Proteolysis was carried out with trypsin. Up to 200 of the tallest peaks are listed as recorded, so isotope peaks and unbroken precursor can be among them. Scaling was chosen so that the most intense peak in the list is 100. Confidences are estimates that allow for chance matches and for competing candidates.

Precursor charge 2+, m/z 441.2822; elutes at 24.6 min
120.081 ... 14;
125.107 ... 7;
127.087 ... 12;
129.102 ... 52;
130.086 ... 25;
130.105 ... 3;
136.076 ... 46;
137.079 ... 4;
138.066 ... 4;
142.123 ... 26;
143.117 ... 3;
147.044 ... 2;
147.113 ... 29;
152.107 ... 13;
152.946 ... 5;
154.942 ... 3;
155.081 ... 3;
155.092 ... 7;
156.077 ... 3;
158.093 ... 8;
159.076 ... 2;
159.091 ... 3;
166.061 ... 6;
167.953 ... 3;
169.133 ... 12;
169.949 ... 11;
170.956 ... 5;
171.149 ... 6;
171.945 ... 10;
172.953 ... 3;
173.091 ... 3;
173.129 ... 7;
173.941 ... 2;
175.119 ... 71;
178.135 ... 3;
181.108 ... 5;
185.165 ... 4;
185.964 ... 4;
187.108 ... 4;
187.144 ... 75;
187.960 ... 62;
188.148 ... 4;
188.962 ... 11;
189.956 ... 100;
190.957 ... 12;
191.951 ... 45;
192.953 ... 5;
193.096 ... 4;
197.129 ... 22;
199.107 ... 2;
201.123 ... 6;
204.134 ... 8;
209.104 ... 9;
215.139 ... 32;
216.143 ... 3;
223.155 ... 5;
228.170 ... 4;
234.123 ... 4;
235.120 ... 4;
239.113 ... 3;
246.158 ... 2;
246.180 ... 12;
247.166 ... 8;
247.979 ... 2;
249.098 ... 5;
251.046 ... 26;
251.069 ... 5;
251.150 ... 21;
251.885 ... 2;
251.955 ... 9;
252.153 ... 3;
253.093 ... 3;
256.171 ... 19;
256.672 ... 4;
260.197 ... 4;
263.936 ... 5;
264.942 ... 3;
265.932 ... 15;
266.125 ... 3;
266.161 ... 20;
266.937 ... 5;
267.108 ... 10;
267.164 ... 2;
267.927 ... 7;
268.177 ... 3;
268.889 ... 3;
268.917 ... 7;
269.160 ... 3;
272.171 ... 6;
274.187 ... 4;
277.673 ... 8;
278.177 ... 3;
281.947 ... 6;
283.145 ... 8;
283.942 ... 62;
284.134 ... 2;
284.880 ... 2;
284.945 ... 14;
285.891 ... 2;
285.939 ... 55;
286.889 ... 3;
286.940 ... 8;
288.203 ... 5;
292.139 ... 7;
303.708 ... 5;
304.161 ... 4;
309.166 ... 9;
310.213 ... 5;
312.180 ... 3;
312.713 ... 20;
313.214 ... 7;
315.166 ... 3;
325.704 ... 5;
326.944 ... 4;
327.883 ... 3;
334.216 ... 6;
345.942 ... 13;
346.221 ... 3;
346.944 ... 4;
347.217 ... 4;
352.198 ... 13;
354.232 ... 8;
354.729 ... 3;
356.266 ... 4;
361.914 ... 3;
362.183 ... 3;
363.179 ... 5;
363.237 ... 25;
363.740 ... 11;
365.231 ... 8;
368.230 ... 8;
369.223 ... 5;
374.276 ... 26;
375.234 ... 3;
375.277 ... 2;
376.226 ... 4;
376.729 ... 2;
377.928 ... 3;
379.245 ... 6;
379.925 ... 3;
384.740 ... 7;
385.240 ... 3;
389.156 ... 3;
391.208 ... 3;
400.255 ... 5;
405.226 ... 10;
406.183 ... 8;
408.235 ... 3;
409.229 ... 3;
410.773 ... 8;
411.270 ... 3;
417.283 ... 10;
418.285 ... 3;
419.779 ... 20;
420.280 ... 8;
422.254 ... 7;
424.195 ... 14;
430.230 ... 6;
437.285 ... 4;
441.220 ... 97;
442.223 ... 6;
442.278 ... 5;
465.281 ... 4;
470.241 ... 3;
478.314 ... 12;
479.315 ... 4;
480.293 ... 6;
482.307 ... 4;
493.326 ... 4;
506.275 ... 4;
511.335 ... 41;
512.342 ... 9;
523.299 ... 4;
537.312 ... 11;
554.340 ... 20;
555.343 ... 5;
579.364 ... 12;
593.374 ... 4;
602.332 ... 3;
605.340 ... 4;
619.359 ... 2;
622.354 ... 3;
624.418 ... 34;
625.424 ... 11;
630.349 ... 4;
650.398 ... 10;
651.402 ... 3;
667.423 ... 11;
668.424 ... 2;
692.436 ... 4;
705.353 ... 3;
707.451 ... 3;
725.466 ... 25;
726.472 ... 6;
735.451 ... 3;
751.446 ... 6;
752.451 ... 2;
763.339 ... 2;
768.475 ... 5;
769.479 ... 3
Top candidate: LTLHK(carb)VK (85%)
PTMs: carbamylation on K5 | Monoisotopic mass: 880.5494 Da | Mass error: +0.5 ppm | Matched intensity: 22% | From protein: Cilia- and flagella-associated protein 52 (PTSG_08270, F2UIH6) | Species: Salpingoeca rosetta | Observed mass: 880.550 Da | Order not fixed by the main ion series: none
Ion assignments:
y1	147.113
y2	246.180
y3	417.283
y4	554.340
y4++	277.673
y5	667.423
y5++	334.216
y6	768.475
y6++	384.740
b2	215.139
b4	465.281
b6	735.451
b6++	368.230
y1-H2O	129.102
y1-NH3	130.086
y2-H2O	228.170
y3-NH3	400.255
y4-NH3	537.312
y4-NH3++	269.160
y5-NH3	650.398
y5-NH3++	325.704
y6-NH3	751.446
y6-NH3++	376.226
b2-H2O	197.129
b3-H2O	310.213
b5-NH3	619.359
a2	187.144
a4	437.285
a6	707.451
int(TLH)	352.198
int(HK(carb)V)	408.235
int(LHK(carb))	422.254
int(TLHK(carb))	523.299
y1-H2O M+1	130.105
a2 M+1	188.148
b2 M+1	216.143
y4++ M+1	278.177
y6-NH3++ M+1	376.729
y6++ M+1	385.240
y3 M+1	418.285
y4 M+1	555.343
y5-NH3 M+1	651.402
y5 M+1	668.424
y6-NH3 M+1	752.451
y6 M+1	769.479